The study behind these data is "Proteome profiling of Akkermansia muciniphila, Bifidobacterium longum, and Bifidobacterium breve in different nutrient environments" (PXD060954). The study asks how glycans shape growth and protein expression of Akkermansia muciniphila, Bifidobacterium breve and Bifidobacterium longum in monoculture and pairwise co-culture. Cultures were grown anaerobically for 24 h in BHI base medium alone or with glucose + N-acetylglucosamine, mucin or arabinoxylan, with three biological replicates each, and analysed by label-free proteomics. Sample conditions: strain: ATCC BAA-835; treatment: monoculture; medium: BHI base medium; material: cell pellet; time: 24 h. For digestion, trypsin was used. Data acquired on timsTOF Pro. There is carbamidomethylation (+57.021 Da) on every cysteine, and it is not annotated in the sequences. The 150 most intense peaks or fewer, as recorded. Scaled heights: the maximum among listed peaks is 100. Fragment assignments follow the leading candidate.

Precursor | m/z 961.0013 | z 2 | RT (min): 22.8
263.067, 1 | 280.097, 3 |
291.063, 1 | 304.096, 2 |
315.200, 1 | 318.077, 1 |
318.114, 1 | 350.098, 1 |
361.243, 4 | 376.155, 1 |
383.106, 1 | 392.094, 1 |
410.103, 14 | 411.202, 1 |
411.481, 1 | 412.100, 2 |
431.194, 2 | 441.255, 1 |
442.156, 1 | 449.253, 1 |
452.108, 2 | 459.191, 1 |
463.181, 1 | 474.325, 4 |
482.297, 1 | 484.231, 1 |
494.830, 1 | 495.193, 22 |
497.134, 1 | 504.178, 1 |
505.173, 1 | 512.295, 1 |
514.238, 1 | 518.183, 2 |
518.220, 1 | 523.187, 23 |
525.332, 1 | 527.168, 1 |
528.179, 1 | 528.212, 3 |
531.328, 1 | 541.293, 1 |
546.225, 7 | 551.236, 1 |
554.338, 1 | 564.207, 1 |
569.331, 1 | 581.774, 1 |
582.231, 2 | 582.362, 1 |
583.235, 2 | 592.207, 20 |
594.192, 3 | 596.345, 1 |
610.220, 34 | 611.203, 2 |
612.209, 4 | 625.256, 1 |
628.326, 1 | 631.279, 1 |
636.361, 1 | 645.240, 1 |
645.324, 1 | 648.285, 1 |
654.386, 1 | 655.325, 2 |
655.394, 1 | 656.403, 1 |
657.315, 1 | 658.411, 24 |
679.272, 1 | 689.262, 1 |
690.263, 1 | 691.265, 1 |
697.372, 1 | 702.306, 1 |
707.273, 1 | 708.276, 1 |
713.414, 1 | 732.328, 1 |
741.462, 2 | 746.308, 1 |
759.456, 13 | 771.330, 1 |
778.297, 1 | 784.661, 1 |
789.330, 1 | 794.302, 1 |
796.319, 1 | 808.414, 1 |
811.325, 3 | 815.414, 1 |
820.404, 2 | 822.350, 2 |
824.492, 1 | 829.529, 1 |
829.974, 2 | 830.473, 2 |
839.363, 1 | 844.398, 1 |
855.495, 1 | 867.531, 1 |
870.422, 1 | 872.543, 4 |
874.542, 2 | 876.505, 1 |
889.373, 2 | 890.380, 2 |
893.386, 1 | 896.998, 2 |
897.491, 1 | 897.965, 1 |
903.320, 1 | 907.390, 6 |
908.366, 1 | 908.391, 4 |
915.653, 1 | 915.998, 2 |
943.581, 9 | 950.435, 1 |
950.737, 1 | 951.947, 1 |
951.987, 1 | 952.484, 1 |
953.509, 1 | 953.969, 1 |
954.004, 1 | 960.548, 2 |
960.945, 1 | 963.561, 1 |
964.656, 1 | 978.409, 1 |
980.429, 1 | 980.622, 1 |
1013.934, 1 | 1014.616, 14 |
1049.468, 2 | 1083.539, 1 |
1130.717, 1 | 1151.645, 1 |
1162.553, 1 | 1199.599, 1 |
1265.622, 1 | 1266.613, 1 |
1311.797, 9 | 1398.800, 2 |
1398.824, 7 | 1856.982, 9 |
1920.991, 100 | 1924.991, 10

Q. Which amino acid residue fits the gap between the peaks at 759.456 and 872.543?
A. The difference is 113.087, which corresponds to leucine or isoleucine (L/I), residue mass 113.084.

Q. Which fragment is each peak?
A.
- y3+, 361.243
- y4+, 474.325
- y6+, 658.411
- y7+, 759.456
- y8+, 872.543
- y9+, 943.581
- y10+, 1014.616
- y13+, 1311.797
- y13++, 656.403
- y14+, 1398.824
- y16++, 829.974
- b2+, 263.067
- b3+, 410.103
- b4+, 523.187
- b5+, 610.220
- b6+, 707.273
- b7+, 794.302
- b8+, 907.390
- b9+, 978.409
- b10+, 1049.468
- b11+, 1162.553
- y7-H2O+, 741.462
- b3-H2O+, 392.094
- b4-CH4SO+, 459.191
- b4-H2O+, 505.173
- b5-CH4SO+, 546.225
- b5-H2O+, 592.207
- b6-H2O+, 689.262
- b8-H2O+, 889.373
- b12-CH4SO+, 1199.599
- a4+, 495.193
- a9+, 950.435
- precursor-H2O++, 951.987
- precursor+, 1920.991
- internal-DM(ox)I, 376.155
- b6+ isotope, 708.276
- y16++ isotope, 830.473
- b8+ isotope, 908.391
- precursor-H2O++ isotope, 952.484

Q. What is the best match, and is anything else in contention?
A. M(ox)DM(ox)ISPSIAALTPSLTLK
Confidence: near certain

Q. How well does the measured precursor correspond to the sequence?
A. m/z calculated: 961.0047. Resulting error: -3.5 ppm.

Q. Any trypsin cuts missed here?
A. None.

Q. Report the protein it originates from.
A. Aminotransferase (Amuc_1589, B2ULM2), residues 1 to 18.